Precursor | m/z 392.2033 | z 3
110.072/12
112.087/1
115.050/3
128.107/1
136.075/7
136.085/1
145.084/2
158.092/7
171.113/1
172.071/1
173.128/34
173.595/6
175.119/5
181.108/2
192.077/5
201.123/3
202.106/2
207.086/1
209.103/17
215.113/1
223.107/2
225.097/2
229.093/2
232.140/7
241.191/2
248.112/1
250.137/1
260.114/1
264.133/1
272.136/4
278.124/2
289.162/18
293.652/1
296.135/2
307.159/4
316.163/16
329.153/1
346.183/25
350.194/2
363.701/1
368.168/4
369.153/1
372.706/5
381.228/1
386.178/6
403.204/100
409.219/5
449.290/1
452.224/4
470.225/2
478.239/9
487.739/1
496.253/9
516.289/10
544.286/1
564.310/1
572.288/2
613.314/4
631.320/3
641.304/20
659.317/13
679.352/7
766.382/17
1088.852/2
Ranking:
* SLAHSYLGGGGR, very strong
PTMs: none | Molecular formula: C50H79N17O16 | Calculated mass: 1173.5891 Da | Explained intensity: 85% | Taxon: Homo sapiens | Measured neutral mass: 1173.588 Da
Assigned peaks: 403.204 -> y5 | 173.128 -> a2 | 346.183 -> y4 | 641.304 -> b6-H2O | 289.162 -> y3 | 209.103 -> int AH | 766.382 -> y8 | 659.317 -> b6 | 110.072 -> H immonium | 516.289 -> y6 | 478.239 -> b5-H2O | 496.253 -> b5 | 158.092 -> y1-NH3 | 136.075 -> Y immonium | 232.140 -> y2 | 679.352 -> y7 | 386.178 -> y5-NH3 | 173.595 -> y4++ | 409.219 -> b4 | 175.119 -> y1 | 452.224 -> y9++ | 272.136 -> y3-NH3 | 115.050 -> int GG | 631.320 -> a6 | 201.123 -> b2 | 296.135 -> int AHS | 181.108 -> int AH-CO | 225.097 -> int HS | 145.084 -> y3++ | 229.093 -> int GGGG | 202.106 -> y5++ | 278.124 -> int AHS-H2O | 172.071 -> int GGG | 329.153 -> y4-NH3 | 215.113 -> y2-NH3 | 487.739 -> y10++ | 544.286 -> y11++ | 112.087 -> R-NH3 immonium | 207.086 -> int HS-H2O | 171.113 -> int LG | 250.137 -> y6-NH3++

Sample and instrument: Source organism: Homo sapiens. The spectra were recorded with HCD fragmentation.